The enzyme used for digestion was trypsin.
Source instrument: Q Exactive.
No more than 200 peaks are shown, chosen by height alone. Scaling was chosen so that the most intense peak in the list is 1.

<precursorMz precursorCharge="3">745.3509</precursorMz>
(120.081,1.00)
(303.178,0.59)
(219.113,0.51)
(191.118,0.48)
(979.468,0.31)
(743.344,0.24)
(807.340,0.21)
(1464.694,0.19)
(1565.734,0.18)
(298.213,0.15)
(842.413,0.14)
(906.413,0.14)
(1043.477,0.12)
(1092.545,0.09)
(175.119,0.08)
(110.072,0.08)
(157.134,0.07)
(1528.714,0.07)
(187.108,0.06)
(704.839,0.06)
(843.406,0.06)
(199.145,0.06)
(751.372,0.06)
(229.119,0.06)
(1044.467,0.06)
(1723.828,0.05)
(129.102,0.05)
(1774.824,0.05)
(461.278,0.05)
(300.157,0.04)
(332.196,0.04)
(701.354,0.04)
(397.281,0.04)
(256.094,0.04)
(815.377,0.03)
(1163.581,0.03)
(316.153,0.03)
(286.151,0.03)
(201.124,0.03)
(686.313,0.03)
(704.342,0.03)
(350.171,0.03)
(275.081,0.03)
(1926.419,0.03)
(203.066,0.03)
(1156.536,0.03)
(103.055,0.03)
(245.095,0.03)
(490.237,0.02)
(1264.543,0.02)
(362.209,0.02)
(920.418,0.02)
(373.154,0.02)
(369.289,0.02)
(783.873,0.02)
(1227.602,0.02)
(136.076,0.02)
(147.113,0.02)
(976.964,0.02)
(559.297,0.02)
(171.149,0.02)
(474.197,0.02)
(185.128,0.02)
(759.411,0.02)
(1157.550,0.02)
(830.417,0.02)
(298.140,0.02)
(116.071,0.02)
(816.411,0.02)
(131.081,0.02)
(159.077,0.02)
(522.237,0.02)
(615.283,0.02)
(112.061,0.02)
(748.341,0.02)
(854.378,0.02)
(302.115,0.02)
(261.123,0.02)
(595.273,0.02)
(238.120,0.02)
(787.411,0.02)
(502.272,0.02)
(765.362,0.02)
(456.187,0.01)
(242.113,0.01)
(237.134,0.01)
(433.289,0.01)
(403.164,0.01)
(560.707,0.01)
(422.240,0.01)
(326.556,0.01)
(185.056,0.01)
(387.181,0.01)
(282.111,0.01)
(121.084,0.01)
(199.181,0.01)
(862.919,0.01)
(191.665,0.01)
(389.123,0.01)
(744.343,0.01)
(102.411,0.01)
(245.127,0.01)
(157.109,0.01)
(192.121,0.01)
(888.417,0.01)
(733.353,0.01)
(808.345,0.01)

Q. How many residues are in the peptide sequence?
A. 21 residues.

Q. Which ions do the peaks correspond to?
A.
  175.12 y_1+
  303.18 y_2+
  807.34 y_7+
  906.41 y_8+
  1043.48 y_9+
  522.24 y_9++
  1156.54 y_10+
  1227.60 y_11+
  1528.71 y_14+
  815.38 y_15++
  219.11 b_2+
  332.20 b_3+
  157.11 y_1-H2O+
  286.15 y_2-NH3+
  615.28 y_5-CH4SO+
  743.34 y_7-CH4SO+
  979.47 y_9-CH4SO+
  490.24 y_9-CH4SO++
  1464.69 y_14-CH4SO+
  1723.83 y_17-CH4SO+
  842.41 b_9-H2O+
  191.12 a_2+
  131.08 internal-SA-CO
  157.13 internal-AL-CO
  159.08 internal-SA
  185.06 internal-DS-H2O
  185.13 internal-AL
  201.12 internal-LD-CO
  203.07 internal-DS
  229.12 internal-LD
  237.13 internal-HV
  245.10 internal-PM[+15.9949]
  298.14 internal-LDS-H2O
  300.16 internal-ALD
  302.12 internal-GPM[+15.9949]
  316.15 internal-LDS
  373.15 internal-GPM[+15.9949]A
  403.16 internal-TGPM[+15.9949]
  110.07 immonium H
  120.08 immonium F
  121.08 immonium F M+1
  192.12 a_2+ M+1
  744.34 y_7-CH4SO+ M+1
  808.35 y_7+ M+1

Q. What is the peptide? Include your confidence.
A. FALDSATGPM[+15.9949]ALHVGANM[+15.9949]DQR
Confidence: 0.99
Alternative assignments: nothing close

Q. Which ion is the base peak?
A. What appears at m/z 120.081 is immonium F, namely the immonium ion of phenylalanine.

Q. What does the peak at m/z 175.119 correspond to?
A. m/z 175.119 is assigned as y_1+, that is, the last residue (R), charge 1+.

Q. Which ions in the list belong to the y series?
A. y1, y2, y7, y8, y9, y10, y11, y14 and y15.

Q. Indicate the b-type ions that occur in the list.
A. b2 and b3.